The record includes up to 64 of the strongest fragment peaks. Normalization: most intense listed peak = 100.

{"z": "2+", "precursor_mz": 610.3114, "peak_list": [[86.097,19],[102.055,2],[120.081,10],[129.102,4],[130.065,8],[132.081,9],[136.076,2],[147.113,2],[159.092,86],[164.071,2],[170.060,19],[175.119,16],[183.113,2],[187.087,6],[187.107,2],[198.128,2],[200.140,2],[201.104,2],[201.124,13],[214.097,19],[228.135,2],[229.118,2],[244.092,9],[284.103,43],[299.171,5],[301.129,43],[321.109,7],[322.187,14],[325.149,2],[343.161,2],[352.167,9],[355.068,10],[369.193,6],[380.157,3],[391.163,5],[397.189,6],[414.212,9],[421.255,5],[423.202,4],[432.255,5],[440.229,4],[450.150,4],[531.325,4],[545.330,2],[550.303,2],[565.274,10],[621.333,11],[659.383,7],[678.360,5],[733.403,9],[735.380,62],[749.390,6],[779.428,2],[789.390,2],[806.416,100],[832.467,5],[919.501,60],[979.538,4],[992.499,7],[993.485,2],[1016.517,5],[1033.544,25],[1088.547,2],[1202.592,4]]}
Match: WNLAGLNEFR
Confidence in the match: probable
Intensity explained: 71%; Bond coverage: 8 of 9
Matched peaks:
86.097	imm(L/I)
102.055	imm(E)
120.081	imm(F)
159.092	imm(W)
175.119	y1
200.140	NL-CO internal
228.135	NL internal
244.092	NE internal
284.103	b2-NH3
299.171	NLA internal
301.129	b2
322.187	y2
391.163	NEF internal
397.189	b3-NH3
414.212	b3
565.274	y4
678.360	y5
735.380	y6
789.390	y7-NH3
806.416	y7
919.501	y8
1016.517	y9-NH3
1033.544	y9

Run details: The sample material stems from Sordaria macrospora. The study asks which proteins interact with the putative nucleoporin POM33 in Sordaria macrospora, and whether it anchors the STRIPAK complex. TagRFP-T pulldowns from a POM33-TagRFP-T complemented deletion strain were compared with a free TagRFP-T control strain, with three biological replicates in two independent experiments, followed by label-free quantification. Sample conditions: material: mycelium; medium: biomalt maize medium (BMM), liquid; time: 3 days growth; extract: anti-TagRFP-T pulldown, in-gel tryptic digest. Digestion was done with trypsin. Data acquired on Q Exactive HF. Fragments with a clear isotope pattern were recalculated as singly charged ions.